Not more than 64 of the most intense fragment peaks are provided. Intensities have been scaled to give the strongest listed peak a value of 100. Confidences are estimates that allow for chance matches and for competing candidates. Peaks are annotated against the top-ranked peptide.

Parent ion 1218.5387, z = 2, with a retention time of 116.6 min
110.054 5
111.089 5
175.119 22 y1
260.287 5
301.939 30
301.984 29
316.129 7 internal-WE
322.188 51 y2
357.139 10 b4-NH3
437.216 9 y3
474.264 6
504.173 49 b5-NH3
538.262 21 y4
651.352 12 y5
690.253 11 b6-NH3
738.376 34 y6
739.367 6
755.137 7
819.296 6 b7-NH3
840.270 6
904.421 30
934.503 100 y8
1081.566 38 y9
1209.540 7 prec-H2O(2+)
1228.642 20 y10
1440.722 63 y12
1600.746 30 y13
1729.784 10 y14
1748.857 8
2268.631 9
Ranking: {"QSTGM[+15.9949]WEC[+57.0215]PDFFPVSLTDFR": "99%"}
Modified residues: oxidation on M5 and carbamidomethylation on C8 | Precursor error: +2.7 ppm | Bonds covered: 12 of 19 | Observed mass: 2435.063 Da | Order not shown by the fragments: Q1-W6, P9-D10, P13-V14

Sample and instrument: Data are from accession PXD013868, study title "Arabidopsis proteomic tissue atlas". Material from Arabidopsis thaliana was analysed. Conditions of this sample: strain: Columbia-0; genotype: wild type. The protease here was trypsin. Acquisition: HCD on Q Exactive HF.